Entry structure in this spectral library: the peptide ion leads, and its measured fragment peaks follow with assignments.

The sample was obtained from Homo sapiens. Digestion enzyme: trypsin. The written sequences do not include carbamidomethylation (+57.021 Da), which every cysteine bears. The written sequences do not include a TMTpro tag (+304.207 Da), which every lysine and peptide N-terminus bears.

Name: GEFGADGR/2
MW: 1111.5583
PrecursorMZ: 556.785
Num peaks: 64
110.071 12
112.087 8 R-NH3 immonium
115.086 8
116.070 7
120.080 7 F immonium
136.075 10
158.092 26 y1-NH3+
167.081 7
169.133 5
173.092 7
175.118 48 y1+
178.255 6
185.091 6
215.113 8 y2-NH3+
225.097 9
230.169 11
232.140 100 y2+
257.160 7
276.166 8
284.123 6
284.160 9
288.202 8
294.119 7
305.214 9 tag ion
321.209 8
362.235 35 b1+
365.218 6
391.161 5 internal FGAD
401.123 13
405.278 9
427.194 6
433.273 34
449.303 5
450.299 12
451.319 9
475.226 6 y5+
476.262 10
491.278 10 b2+
536.250 9
539.293 8
561.331 15
567.276 9
622.294 15 y6+
648.310 5
665.292 9
666.296 13
680.361 8
695.369 13 b4+
777.326 5
795.340 7
866.423 5
881.432 10 b6+
927.464 6
937.412 6
939.421 9
940.424 18
952.436 9
953.433 20
954.439 21
955.441 26
956.446 46
957.448 62
989.407 6
990.409 8
Conf.: 99%

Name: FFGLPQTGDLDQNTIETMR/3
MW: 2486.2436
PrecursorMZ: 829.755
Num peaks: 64
158.092 3 y1-NH3+
175.118 17 y1+
198.123 8 internal PQ-CO
226.118 35 internal PQ
230.169 6
274.102 8 internal TGD
289.132 4 y2-NH3+
305.213 7 tag ion
306.159 4 y2+
309.155 4 internal PQT-H2O
327.129 3
327.165 9 internal PQT
390.179 4 y3-NH3+
407.206 16 y3+
418.298 4
424.287 11 a1+
452.282 28 b1+
481.203 4
482.187 5
499.214 9 internal PQTGD
536.249 13 y4+
565.366 3
568.807 4
571.355 6 a2+
599.350 20 b2+
628.375 4 a3+
649.333 13 y5+
656.371 98 b3+
666.414 4
741.460 47 a4+
750.380 11 y6+
769.455 100 b4+
813.482 4
847.398 4 y7-NH3+
864.422 19 y7+
974.469 5 y8-H2O+
975.457 14 y8-NH3+
976.458 17 y8-NH3+ 13C
992.481 32 y8+
994.563 4 b6+
995.570 7
1089.494 5 y9-H2O+
1090.484 7 y9-NH3+
1107.507 28 y9+
1108.510 29 y9+ 13C
1203.576 4
1220.590 19 y10+
1221.593 24 y10+ 13C
1267.668 3 b9+
1268.663 6
1335.617 7 y11+
1336.617 9 y11+ 13C
1375.617 4 y12-NH3+
1392.636 18 y12+
1393.640 28 y12+ 13C
1476.675 8
1477.657 3
1493.686 14 y13+
1494.689 28
1587.712 5
1604.728 6 y14-NH3+
1605.723 7 y14-NH3+ 13C
1622.744 3
1979.797 4
Conf.: 99%

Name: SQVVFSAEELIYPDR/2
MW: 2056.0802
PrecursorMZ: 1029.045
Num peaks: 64
175.118 66 y1+
213.086 8
226.118 7
230.169 15
273.118 6 y2-NH3+
283.139 7
305.213 20 tag ion
321.208 6
364.251 7 a1+
370.171 19 y3-NH3+
387.198 24 y3+
388.288 6
392.246 22 b1+
418.297 6
451.319 15
502.294 9 b2-H2O+
503.790 6
520.304 35 b2+
533.235 12 y4-NH3+
548.372 6
550.261 15 y4+
591.378 9 a3+
604.362 6
619.373 39 b3+
664.350 6
690.445 6 a4+
718.441 31 b4+
776.430 18 y6+
777.432 22
796.437 7
865.508 14 b5+
891.486 8
892.490 8
905.470 19 y7+
935.533 8
952.541 10 b6+
1024.579 7
1063.594 8
1105.548 12 y9+
1153.619 6
1192.583 12 y10+
1193.586 25
1281.662 9 b9+
1282.664 16
1339.647 13 y11+
1340.651 40
1395.747 10
1438.717 10 y12+
1439.721 37
1538.788 20
1649.831 10
1666.845 17
1753.876 15
1810.901 8
1826.919 6
1828.921 16
1880.929 9
1881.936 14
1882.936 19
1884.946 28
1897.951 28
1898.952 58
1900.958 100
1927.947 8
Conf.: 99%